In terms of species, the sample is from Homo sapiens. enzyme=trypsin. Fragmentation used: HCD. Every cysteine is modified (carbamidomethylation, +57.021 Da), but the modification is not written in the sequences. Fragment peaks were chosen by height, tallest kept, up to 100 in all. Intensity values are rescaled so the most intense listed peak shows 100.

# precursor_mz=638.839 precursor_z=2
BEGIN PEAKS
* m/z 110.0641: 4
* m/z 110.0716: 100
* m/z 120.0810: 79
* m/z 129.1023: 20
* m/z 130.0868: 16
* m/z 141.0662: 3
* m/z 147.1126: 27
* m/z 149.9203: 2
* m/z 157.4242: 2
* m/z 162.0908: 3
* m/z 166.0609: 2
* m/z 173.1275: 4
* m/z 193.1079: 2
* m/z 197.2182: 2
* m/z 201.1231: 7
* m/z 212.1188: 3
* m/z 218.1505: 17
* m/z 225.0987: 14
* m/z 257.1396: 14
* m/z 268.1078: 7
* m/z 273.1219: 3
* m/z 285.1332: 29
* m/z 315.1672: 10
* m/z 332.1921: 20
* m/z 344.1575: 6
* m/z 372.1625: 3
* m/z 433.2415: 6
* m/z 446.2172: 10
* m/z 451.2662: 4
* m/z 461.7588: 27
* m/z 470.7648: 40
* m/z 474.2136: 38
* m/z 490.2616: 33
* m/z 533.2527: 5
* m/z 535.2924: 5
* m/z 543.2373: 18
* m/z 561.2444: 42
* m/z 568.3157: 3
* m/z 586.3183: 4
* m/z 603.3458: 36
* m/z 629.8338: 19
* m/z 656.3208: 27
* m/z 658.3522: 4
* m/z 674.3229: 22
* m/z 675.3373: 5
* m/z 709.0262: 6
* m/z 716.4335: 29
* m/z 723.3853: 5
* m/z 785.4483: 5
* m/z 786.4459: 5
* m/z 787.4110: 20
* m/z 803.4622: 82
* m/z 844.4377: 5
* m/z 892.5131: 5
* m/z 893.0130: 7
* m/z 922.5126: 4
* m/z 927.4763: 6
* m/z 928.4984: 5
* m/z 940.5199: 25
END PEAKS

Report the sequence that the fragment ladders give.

The uncharged mass of the precursor at m/z 638.839 (2+) is 1275.663 Da.

y ions in order from the C-terminus, measured from water plus a proton (19.018):
y1 147.1126: +128.0948 = K
y2 218.1505: +71.0379 = A
y3 332.1921: +114.0416 = N
y4 433.2415: +101.0494 = T
y5 490.2616: +57.0201 = G
y6 603.3458: +113.0842 = L/I
y7 716.4335: +113.0877 = L/I
y8 803.4622: +87.0287 = S
y9 940.5199: +137.0577 = H
The last y ion falls 336.15 short of MH+, which corresponds to a gap, not read here

Reading the b ions from the N-terminus, with a proton (1.007) as the start:
b ion 474.2136: +473.2063 = a gap, not read here
b ion 561.2444: +87.0308 = S
b ion 674.3229: +113.0785 = L/I
b ion 787.4110: +113.0881 = L/I
b ion 844.4377: +57.0267 = G

That gives (336.15 Da)HSLLGTNAK; these steps do not settle the rest. L is written for L/I.

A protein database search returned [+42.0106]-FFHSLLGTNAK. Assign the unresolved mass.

[+42.0106]-FF weighs 336.147, for the gap of 336.15.
Its calculated mass is 1275.661 Da, and the precursor gives 1275.663.

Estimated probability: 0.99
Peak identities: 110.0716: imm. H, 120.0810: imm. F, 129.1023: y1-H2O, 130.0868: y1-NH3, 147.1126: y1, 162.0908: a1, 201.1231: y2-NH3, 218.1505: y2, 225.0987: int(HS), 257.1396: int(FH-CO), 285.1332: int(FH), 315.1672: y3-NH3, 332.1921: y3, 344.1575: int(GTNA), 433.2415: y4, 446.2172: a3, 451.2662: int(HSLL), 461.7588: y9-H2O 2+, 470.7648: y9 2+, 474.2136: b3, 490.2616: y5, 533.2527: a4, 535.2924: y10-H2O 2+, 543.2373: b4-H2O, 561.2444: b4, 586.3183: y6-NH3, 603.3458: y6, 629.8338: p-H2O 2+, 656.3208: b5-H2O, 674.3229: b5, 716.4335: y7, 785.4483: y8-H2O, 787.4110: b6, 803.4622: y8, 844.4377: b7, 922.5126: y9-H2O, 927.4763: b8-H2O, 940.5199: y9